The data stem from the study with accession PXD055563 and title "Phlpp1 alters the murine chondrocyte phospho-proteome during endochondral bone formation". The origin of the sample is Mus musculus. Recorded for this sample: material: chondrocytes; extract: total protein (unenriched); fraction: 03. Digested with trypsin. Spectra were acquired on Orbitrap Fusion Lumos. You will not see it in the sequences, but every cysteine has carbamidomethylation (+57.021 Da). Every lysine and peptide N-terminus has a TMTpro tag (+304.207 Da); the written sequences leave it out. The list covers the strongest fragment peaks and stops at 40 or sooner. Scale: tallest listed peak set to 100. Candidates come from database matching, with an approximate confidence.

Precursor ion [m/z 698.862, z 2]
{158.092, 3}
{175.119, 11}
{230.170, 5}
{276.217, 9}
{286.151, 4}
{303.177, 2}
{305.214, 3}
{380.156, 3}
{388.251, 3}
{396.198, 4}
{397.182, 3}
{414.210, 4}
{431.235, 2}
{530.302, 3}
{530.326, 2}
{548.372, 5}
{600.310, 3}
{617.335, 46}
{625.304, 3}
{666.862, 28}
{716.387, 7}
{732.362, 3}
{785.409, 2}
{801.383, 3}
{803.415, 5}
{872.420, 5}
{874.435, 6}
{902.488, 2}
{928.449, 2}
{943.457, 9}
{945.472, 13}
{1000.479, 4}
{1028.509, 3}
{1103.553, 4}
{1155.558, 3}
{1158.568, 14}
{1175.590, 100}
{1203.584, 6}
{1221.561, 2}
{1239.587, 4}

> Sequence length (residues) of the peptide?
Residues: 10.

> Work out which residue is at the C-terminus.
R, that is, arginine.

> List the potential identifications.
M(ox)AAADSVQQR, probability 99%

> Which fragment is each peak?
y(1)-NH3	158.092
y(1)	175.119
y(2)-NH3	286.151
y(2)	303.177
whole tag	305.214
y(3)-NH3	414.210
y(3)	431.235
y(4)	530.302
b(3)-CH4SO	530.326
y(5)-NH3	600.310
y(5)	617.335
prec-CH4SO++	666.862
b(5)-CH4SO	716.387
y(6)	732.362
b(6)-CH4SO	803.415
y(8)	874.435
b(7)-CH4SO	902.488
y(9)-NH3	928.449
y(9)	945.472

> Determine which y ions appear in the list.
y1, y2, y3, y4, y5, y6, y8 and y9.